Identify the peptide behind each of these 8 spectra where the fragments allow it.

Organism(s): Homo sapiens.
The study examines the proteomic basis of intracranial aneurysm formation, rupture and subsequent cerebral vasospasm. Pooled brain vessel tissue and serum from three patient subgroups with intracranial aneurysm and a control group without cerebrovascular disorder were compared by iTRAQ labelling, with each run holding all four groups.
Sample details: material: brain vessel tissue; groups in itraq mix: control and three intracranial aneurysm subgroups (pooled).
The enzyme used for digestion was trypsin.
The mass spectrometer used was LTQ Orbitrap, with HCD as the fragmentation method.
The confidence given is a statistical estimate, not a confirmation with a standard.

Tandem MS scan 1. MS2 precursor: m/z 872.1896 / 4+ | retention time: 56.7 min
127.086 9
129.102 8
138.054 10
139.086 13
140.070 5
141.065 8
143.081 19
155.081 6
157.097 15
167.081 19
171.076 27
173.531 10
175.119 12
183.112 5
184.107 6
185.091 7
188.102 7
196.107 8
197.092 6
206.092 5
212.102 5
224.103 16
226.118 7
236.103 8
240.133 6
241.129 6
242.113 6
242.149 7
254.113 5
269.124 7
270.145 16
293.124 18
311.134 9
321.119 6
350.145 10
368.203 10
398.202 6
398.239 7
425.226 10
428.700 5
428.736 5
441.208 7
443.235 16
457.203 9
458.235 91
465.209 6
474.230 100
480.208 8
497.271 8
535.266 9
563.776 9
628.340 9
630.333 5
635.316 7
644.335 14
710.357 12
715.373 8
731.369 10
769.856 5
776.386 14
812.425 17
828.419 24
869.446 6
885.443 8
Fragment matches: 175.119 y1; 224.103 PSG-H2O internal; 226.118 AGP internal; 242.113 PSG internal; 368.203 b3-H2O; 425.226 b4-H2O; 443.235 b4; 457.203 y4-NH3; 474.230 y4; 480.208 PP[+15.9949]GPD internal; 535.266 y11^2; 563.776 y12^2; 644.335 y6; 710.357 b7; 731.369 y7; 776.386 b14^2; 828.419 y8; 885.443 y9
Proposed peptides:
#1 [+144.1021]-GPSGPP[+15.9949]GPDGNK[+144.1021]GEPGVVGAVGTAGPSGPSGLP[+15.9949]GER (unlikely)

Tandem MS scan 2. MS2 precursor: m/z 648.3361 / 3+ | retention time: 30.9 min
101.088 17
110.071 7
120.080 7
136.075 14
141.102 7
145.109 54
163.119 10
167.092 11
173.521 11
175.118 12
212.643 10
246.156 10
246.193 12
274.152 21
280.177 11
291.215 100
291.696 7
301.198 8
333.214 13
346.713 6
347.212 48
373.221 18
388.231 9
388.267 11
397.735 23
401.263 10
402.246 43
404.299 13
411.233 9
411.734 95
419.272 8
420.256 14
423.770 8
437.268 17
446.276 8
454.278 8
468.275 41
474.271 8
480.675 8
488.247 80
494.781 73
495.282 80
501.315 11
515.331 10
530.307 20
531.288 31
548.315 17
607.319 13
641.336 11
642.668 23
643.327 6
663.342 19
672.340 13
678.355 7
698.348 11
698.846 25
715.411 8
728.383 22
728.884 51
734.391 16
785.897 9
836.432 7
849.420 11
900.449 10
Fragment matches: 136.075 imm Y; 145.109 whole tag; 246.156 a1; 274.152 b1; 291.215 y1; 373.221 b2; 401.263 y2-H2O; 402.246 y2-NH3; 419.272 y2; 437.268 b5^2; 488.247 b3; 494.781 b6^2; 495.282 b6^2 isotope; 501.315 DLK[+144.1021] internal; 530.307 y3-H2O; 531.288 y3-NH3; 548.315 y3; 663.342 y4; 698.348 b9^2; 728.383 y9^2; 785.897 y10^2
Proposed peptides:
#1 [+144.1021]-EVDLK[+144.1021]DYEDQ[+0.9840]QK[+144.1021] (likely)
#2 [+144.1021]-EVDLK[+144.1021]DYEDQQ[+0.9840]K[+144.1021] (unlikely)
Too few site-determining ions to place the modification firmly.

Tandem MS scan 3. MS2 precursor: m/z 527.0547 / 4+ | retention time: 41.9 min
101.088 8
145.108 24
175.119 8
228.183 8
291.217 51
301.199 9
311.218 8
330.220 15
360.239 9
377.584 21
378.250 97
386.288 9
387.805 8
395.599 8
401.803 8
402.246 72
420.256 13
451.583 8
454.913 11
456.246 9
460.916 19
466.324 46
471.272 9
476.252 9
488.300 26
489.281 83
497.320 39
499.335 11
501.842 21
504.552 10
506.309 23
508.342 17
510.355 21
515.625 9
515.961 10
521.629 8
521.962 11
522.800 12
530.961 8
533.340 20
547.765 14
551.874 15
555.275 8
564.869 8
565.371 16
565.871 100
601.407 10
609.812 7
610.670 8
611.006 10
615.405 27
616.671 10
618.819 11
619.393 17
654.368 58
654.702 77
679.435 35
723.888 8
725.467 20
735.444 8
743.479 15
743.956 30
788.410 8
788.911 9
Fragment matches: no assignments
Proposed peptides: no confident match

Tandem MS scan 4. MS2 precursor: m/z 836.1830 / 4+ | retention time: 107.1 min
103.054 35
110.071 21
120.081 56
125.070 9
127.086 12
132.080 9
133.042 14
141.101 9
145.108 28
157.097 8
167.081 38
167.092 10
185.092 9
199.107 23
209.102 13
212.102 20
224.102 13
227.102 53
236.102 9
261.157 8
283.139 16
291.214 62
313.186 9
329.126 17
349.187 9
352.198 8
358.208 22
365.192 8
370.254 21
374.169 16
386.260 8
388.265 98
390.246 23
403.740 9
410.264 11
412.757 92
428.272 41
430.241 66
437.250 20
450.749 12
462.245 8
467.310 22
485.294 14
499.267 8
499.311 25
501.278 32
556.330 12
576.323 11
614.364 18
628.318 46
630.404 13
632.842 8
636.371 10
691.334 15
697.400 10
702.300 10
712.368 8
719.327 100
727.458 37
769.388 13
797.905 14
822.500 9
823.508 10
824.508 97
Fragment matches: 110.071 imm H; 145.108 whole tag; 291.214 y1; 410.264 y2-H2O; 428.272 y2; 430.241 b3; 499.311 y3; 501.278 b4; 614.364 b5; 632.842 b11^2; 636.371 y4; 697.400 b6-H2O
Proposed peptides:
#1 [+144.1021]-VADALTNAVAH[+57.0215]VDDMPNALSALSDLHAHK[+144.1021] (unlikely)

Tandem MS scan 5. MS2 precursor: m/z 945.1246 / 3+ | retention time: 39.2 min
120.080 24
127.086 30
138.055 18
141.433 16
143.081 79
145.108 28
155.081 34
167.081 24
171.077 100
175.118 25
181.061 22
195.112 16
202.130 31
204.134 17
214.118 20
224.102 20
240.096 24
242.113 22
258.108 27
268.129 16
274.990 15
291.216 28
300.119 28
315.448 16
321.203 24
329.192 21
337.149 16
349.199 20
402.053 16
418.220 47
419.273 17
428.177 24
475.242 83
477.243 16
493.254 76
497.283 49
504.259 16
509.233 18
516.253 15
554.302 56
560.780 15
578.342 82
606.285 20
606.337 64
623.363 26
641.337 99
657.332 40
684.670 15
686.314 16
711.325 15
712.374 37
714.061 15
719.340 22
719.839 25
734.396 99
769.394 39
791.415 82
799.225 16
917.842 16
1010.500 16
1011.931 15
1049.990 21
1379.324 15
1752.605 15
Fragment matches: 120.080 imm F; 127.086 GP-CO internal; 143.081 P[+15.9949]G-CO internal; 145.108 whole tag; 155.081 GP internal; 171.077 P[+15.9949]G internal; 175.118 y1; 195.112 PP internal; 202.130 b1; 224.102 PGS-H2O internal; 240.096 EQ-H2O internal; 242.113 PGS internal; 258.108 EQ internal; 268.129 GPP[+15.9949] internal; 300.119 P[+15.9949]GE internal; 321.203 a2; 329.192 y3; 349.199 b2; 418.220 b3-H2O; 428.177 P[+15.9949]GEQ internal; 475.242 b4-H2O; 477.243 y11^2; 493.254 b4; 497.283 y5; 509.233 P[+15.9949]GPPGS internal; 554.302 y6; 560.780 y13-H2O^2; 578.342 a5; 606.337 b5; 641.337 y7; 712.374 y8; 719.340 y16^2; 719.839 y16^2 isotope; 734.396 b6; 769.394 y9; 791.415 b7; 1010.500 y12
Proposed peptides:
#1 [+144.1021]-GFSGLQGPP[+15.9949]GPPGSP[+15.9949]GEQGPSGASGPAGPR (unlikely)
#2 [+144.1021]-GFSGLQGPPGPP[+15.9949]GSP[+15.9949]GEQGPSGASGPAGPR (unlikely)
Too few site-determining ions to place the modification firmly.

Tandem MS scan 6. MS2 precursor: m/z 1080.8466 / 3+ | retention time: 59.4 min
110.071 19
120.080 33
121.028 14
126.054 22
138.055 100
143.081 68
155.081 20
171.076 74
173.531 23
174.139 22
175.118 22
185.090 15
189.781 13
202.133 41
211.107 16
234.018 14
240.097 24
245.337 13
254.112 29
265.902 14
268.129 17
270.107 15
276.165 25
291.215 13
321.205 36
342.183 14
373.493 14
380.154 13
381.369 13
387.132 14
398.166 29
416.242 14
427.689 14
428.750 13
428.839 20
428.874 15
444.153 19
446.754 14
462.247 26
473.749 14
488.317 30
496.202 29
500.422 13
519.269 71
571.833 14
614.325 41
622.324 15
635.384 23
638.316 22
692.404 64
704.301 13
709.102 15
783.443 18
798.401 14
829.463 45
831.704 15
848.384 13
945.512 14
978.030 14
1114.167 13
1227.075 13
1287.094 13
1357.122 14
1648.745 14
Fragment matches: no assignments
Proposed peptides: no peptide assigned

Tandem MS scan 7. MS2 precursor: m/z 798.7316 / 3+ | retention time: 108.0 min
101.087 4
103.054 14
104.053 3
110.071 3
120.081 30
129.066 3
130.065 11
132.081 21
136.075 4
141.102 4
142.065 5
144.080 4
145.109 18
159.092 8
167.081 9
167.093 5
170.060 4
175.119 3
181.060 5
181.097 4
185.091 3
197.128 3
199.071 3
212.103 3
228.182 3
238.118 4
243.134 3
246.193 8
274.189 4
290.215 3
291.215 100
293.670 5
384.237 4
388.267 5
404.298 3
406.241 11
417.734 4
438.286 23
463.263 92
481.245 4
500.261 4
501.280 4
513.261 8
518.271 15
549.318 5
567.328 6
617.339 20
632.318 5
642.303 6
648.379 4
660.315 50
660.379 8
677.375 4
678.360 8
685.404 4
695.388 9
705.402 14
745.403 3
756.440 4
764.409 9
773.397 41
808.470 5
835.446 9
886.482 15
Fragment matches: 104.053 imm M; 145.109 whole tag; 159.092 imm W; 243.134 EL internal; 274.189 y1-NH3; 291.215 y1; 406.241 y2; 463.263 y3; 513.261 b4-H2O; 632.318 a5; 642.303 b5-H2O; 660.315 b5; 745.403 a6; 773.397 b6; 886.482 b7
Proposed peptides:
#1 [+144.1021]-MGPTELLIEMEDWK[+114.0317]GDK[+144.1021] (possible)

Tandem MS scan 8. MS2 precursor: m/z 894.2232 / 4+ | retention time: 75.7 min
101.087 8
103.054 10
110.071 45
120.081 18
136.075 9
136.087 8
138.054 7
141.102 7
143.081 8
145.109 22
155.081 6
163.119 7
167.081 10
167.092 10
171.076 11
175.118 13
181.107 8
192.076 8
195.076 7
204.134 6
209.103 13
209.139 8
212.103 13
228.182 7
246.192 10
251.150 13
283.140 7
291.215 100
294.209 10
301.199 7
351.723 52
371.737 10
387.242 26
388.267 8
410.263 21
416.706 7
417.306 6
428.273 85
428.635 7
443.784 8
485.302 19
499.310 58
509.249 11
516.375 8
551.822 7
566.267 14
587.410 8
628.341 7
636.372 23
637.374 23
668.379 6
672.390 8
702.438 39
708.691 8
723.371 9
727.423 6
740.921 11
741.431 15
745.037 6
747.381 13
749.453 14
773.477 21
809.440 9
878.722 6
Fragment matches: 110.071 imm H; 145.109 whole tag; 181.107 AH-CO internal; 209.103 AH internal; 212.103 PN internal; 251.150 LH internal; 283.140 PNA internal; 291.215 y1; 294.209 b3^2; 351.723 b4^2; 387.242 b5^2; 410.263 y2-H2O; 417.306 b1; 428.273 y2; 443.784 b6^2; 485.302 b7-H2O^2; 499.310 y3; 516.375 b2; 551.822 b8^2; 587.410 b3; 636.372 y4; 668.379 y11^2; 672.390 b11^2; 702.438 b4; 723.371 b18^3; 740.921 b12^2; 749.453 y5; 773.477 b5; 809.440 y14^2
Proposed peptides:
#1 [+144.1021]-K[+144.1021]VADALTN[+0.9840]AVAHVDDM[+15.9949]PNALSALSDLHAHK[+144.1021] (probable)
#2 [+144.1021]-K[+144.1021]VADALTN[+0.9840]AVAHVDDMP[+15.9949]NALSALSDLHAHK[+144.1021] (unlikely)
Too few site-determining ions to place the modification firmly.
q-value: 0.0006